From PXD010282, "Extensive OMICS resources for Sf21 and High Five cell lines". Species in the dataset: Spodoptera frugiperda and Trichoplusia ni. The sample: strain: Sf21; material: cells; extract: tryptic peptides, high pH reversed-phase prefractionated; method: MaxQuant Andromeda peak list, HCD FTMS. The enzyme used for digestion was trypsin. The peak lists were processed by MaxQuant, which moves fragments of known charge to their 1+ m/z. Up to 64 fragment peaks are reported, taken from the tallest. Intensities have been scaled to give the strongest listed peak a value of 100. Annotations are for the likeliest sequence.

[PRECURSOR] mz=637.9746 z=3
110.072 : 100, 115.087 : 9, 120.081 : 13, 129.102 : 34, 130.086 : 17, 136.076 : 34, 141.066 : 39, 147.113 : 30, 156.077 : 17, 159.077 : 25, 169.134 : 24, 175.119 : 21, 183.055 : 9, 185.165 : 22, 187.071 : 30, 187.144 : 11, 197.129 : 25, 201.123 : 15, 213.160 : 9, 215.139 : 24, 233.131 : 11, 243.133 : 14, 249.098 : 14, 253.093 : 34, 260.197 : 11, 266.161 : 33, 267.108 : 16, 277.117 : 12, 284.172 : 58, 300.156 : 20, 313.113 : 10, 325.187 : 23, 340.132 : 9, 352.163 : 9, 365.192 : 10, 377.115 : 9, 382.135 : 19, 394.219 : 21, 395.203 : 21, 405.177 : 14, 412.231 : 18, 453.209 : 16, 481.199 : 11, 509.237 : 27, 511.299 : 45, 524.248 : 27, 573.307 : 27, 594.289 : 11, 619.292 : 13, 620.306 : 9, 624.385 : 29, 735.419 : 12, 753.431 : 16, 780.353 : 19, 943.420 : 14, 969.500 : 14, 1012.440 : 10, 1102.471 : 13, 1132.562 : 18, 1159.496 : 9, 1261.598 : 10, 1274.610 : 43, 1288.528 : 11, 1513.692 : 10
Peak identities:
| m/z | ion |
|---|---|
| 147.11 | y1 +K |
| 284.17 | y2 +H |
| 412.23 | y3 +Q |
| 511.30 | y4 +V |
| 624.39 | y5 +I |
| 753.43 | y6 +E |
| 969.50 | y8 +SE |
| 1132.56 | y9 +Y |
| 1261.60 | y10 +E |
| 1513.69 | y12 +DH |
| 187.07 | b2 +AD |
| 300.16 | b3 +L |
| 780.35 | b7 |
| 943.42 | b8 +Y |
| 1159.50 | b10 +SE |
| 1288.53 | b11 +E |
| 129.10 | y1-H2O |
| 130.09 | y1-NH3 |
| 266.16 | y2-H2O |
| 394.22 | y3-H2O |
| 395.20 | y3-NH3 |
| 735.42 | y6-H2O |
| 1012.44 | b9-H2O |
| 159.08 | a2 |
| 185.17 | internal LV-CO |
| 213.16 | internal LV |
| 215.14 | internal EI-CO |
| 243.13 | internal EI |
| 249.10 | internal HE-H2O |
| 253.09 | internal DH |
| 267.11 | internal HE |
| 352.16 | internal VDH |
| 365.19 | internal VQH |
| 382.14 | internal DHE |
| 110.07 | imm(H) |
| 136.08 | imm(Y) |
ID: ADLVDHEYSEEIVQHK, 99%
Modifications: none | Monoisotopic mass: 1910.9010 Da | Precursor mass error: +0.5 ppm | Share of listed intensity explained: 63% | Bond coverage: 12 of 15 | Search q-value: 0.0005 | Neutral mass: 1910.902 Da